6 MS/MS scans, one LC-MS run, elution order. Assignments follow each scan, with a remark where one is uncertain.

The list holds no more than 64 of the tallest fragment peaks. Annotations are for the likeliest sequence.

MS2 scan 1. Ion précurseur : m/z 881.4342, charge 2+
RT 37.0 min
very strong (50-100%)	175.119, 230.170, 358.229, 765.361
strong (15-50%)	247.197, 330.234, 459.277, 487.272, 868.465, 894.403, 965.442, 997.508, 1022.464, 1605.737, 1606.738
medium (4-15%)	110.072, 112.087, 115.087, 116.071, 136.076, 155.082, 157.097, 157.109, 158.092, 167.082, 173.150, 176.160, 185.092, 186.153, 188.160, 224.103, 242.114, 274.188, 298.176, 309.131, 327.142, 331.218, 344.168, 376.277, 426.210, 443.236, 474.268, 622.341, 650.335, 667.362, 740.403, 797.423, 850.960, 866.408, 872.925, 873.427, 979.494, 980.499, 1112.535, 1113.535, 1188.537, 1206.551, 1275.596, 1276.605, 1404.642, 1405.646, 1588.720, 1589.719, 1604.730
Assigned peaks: whole tag 230.170 | b4 765.361 | y1 175.119 | b1 358.229 | b2 487.272 | y9 997.508 | a1 330.234 | b5 894.403 | y8 868.465 | a2 459.277 | parent-NH3 2+ 13C 873.427 | b3 650.335 | y1-NH3 158.092 | parent-NH3 2+ 872.925 | y11 13C 1276.605 | immonium R-NH3 112.087 | y12 13C 1405.646 | y11 1275.596 | a3 622.341 | a5 866.408 | y9-H2O 13C 980.499 | y9-H2O 979.494 | y12 1404.642 | y10 13C 1113.535 | immonium H 110.072 | y10 1112.535 | immonium Y 136.076 | y1-H2O 157.109
Best match: [TMT6plex]-QEYDESGP[Oxidation]SIVHR (prob. 45%) or [TMT6plex]-QEYDESGPSIVH[Oxidation]R (prob. 25%) or something unlisted (prob. 30%)

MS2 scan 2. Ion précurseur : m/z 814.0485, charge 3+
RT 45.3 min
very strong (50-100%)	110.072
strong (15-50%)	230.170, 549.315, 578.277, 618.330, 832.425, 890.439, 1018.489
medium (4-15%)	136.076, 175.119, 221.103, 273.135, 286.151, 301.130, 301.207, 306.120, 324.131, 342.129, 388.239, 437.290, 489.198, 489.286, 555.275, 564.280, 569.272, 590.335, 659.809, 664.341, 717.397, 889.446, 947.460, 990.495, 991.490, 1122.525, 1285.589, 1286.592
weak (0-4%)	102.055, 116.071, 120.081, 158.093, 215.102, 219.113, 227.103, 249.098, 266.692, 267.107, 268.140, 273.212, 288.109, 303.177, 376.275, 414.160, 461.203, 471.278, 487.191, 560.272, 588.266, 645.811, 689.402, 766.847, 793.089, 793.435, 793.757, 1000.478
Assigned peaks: immonium H 110.072 | b8 1018.489 | y4 549.315 | b6 832.425 | y7 890.439 | b9 2+ 578.277 | b4 618.330 | whole tag 230.170 | y8 991.490 | y1 175.119 | b7 889.446 | y9 1122.525 | a8 990.495 | b5 717.397 | GEH internal 324.131 | HY internal 301.130 | PED internal 342.129 | HY-CO internal 273.135 | b1 301.207 | y5 664.341 | y10 13C 1286.592 | y10 1285.589 | b10 2+ 659.809 | b3 489.286 | b9-H2O 2+ 569.272 | a4 590.335 | b2 388.239 | GEH-H2O internal 306.120 | immonium Y 136.076 | y2-NH3 286.151 | PEDF internal 489.198 | a1 273.212 | immonium E 102.055 | immonium F 120.081 | PE internal 227.103 | EH-H2O internal 249.098 | y1-NH3 158.093 | b12-H2O 2+ 766.847 | EH internal 267.107 | a5 689.402 | b8-H2O 1000.478 | y2 303.177 | GEHY internal 487.191 | b3-H2O 471.278 | PEDFV internal 588.266 | VD internal 215.102
Best match: [TMT6plex]-ASTEVDGEHYMTPEDFVQR (prob. 99%)
Precursor mass error: +0.9 ppm
Cleavages seen: 16 of 18
Specificity: one end was not made by the enzyme

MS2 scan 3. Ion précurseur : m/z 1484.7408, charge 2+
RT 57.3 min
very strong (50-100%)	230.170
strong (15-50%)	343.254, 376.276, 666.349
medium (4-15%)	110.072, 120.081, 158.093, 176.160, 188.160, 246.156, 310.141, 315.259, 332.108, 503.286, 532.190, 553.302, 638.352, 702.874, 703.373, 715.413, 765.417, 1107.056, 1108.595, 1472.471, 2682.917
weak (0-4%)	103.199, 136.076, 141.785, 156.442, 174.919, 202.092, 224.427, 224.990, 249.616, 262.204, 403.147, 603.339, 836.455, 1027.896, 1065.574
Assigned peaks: whole tag 230.170 | y1 376.276 | b3 666.349 | b1 343.254 | a3 638.352 | b4 765.417 | b2 503.286 | immonium F 120.081 | a1 315.259 | y9 1108.595 | immonium Y 136.076 | b5 836.455
Best match: [TMT6plex]-LC[Carbamidomethyl]YVALGFEQ[Deamidated]EM[Oxidation]ATAASSSSLEK[TMT6plex] picked at isotope +1 (prob. 65%) or [TMT6plex]-LC[Carbamidomethyl]YVALGFEQEM[Oxidation]ATAASSSSLEK[TMT6plex] picked at isotope +2 (prob. 10%) or something unlisted (prob. 25%)

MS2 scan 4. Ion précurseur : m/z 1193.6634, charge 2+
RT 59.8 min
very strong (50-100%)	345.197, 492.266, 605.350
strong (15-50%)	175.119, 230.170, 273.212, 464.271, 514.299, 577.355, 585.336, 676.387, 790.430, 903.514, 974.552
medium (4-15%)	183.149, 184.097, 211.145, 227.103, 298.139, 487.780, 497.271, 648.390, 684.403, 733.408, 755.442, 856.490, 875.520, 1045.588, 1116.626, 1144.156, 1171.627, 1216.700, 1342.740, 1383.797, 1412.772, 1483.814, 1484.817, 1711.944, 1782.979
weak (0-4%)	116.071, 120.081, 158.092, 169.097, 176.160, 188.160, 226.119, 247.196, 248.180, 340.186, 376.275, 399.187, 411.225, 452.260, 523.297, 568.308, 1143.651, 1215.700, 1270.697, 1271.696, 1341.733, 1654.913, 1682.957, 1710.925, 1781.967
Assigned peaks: b1 345.197 | b2 492.266 | b3 605.350 | a2 464.271 | b6 790.430 | whole tag 230.170 | y1 175.119 | b4 676.387 | y4 514.299 | a3 577.355 | y5 585.336 | b7 903.514 | b8 974.552 | b5 733.408 | b9 1045.588 | PI-CO internal 183.149 | a7 875.520 | b10 1116.626 | y14 13C 1484.817 | y8 856.490 | y4-NH3 497.271 | y14 1483.814 | PI internal 211.145 | y7 755.442 | y13 1412.772 | y10 1171.627 | y12 13C 1342.740 | y18 13C 1782.979 | a4 648.390 | b11 13C 1216.700 | y6 684.403 | y5-NH3 568.308 | immonium F 120.081 | y12 1341.733 | y1-NH3 158.092 | b11 1215.700 | PIE internal 340.186 | y11 13C 1271.696 | y11 1270.697 | y18 1781.967 | y17 1710.925 | APIE internal 411.225 | AP internal 169.097
Best match: [TMT6plex]-DFLAGGIAAAVSK[Succinyl]TAVAPIER (prob. 90%)
Precursor mass error: +0.7 ppm
Cleavages seen: 17 of 20

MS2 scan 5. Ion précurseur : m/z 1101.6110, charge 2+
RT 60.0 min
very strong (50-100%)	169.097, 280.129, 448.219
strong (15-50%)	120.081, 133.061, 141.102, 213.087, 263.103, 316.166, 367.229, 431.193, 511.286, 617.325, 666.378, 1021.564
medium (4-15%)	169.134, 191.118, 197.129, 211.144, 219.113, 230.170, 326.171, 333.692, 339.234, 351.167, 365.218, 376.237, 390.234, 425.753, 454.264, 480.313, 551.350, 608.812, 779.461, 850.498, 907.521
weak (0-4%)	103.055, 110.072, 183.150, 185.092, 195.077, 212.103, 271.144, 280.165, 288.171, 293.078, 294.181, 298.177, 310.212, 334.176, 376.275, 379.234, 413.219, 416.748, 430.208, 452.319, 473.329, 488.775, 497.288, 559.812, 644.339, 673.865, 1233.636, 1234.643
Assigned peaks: PA internal 169.097 | y4 448.219 | y2 280.129 | PAF internal 316.166 | PA-CO internal 141.102 | immonium F 120.081 | b4 666.378 | y4-NH3 431.193 | y1 133.061 | PD internal 213.087 | y2-NH3 263.103 | b10 2+ 617.325 | b8 1021.564 | b1 367.229 | PV-CO internal 169.134 | whole tag 230.170 | b5 779.461 | b6 850.498 | b2 480.313 | b10-NH3 2+ 608.812 | PDL internal 326.171 | PV internal 197.129 | b7 907.521 | AF-CO internal 191.118 | AF internal 219.113 | b3 551.350 | y3 351.167 | LP internal 211.144 | a1 339.234 | PVPA internal 365.218 | PD-CO internal 185.092 | b9 2+ 559.812 | LP-CO internal 183.150 | y6 644.339 | b10 13C 1234.643 | PVP internal 294.181 | b10 1233.636 | VLP internal 310.212 | y4-H2O 430.208 | b11 2+ 673.865 | immonium H 110.072 | NP internal 212.103 | a2 452.319
Best match: [TMT6plex]-HIADLAGNPDLVLPVPAFN (prob. 99%)
Precursor mass error: +1.2 ppm
Cleavages seen: 16 of 18
Specificity: one end was not made by the enzyme

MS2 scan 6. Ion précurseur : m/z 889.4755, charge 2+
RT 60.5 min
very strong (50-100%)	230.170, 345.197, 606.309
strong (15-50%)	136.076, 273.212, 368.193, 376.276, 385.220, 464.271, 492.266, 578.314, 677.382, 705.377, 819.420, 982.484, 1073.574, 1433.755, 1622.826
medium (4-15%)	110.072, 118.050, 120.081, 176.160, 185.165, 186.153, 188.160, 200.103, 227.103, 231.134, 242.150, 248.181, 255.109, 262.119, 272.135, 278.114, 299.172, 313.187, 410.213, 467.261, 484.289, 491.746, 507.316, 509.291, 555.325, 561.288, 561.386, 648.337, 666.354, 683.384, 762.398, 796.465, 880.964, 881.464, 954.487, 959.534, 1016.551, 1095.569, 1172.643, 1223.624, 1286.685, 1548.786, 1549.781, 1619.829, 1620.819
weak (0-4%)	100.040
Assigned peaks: b1 345.197 | b3 606.309 | whole tag 230.170 | b7 982.484 | y10 1073.574 | immonium Y 136.076 | b6 819.420 | b2 492.266 | y13 1433.755 | a2 464.271 | a4 677.382 | y3-NH3 368.193 | a3 578.314 | y3 385.220 | b4 705.377 | immonium F 120.081 | y11 1172.643 | y5 555.325 | a7 954.487 | y12 1286.685 | b8 1095.569 | IQ internal 242.150 | parent-NH3 2+ 13C 881.464 | y2-NH3 255.109 | b5 762.398 | y9 1016.551 | y4 484.289 | y2 272.135 | y7 796.465 | y6 683.384 | parent-NH3 2+ 880.964 | QAV internal 299.172 | y6-NH3 666.354 | b9 1223.624 | IQA internal 313.187 | GGY internal 278.114 | QA internal 200.103 | y8 959.534 | y4-NH3 467.261 | FN internal 262.119
Best match: [TMT6plex]-DFNVGGYIQAVLD[Dehydrated]R (prob. 85%) or something unlisted (prob. 15%)
Precursor mass error: +0.2 ppm
Cleavages seen: 12 of 13

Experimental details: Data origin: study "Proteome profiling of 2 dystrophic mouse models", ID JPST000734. Organism(s): Mus musculus. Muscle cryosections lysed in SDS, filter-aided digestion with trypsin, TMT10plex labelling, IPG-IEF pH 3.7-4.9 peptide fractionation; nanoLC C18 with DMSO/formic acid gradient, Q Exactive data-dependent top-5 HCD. Experimental condition: strain: C57BL/6 background; material: tibialis anterior muscle; health: mixed: healthy and Duchenne muscular dystrophy models; time: 16 weeks of age; multiplexed genotypes: wild type, mdx, mdx52 (3 mice each); fraction: IEF fraction 23. The digest was prepared with trypsin. MS instrument: Q Exactive | fragmentation: HCD.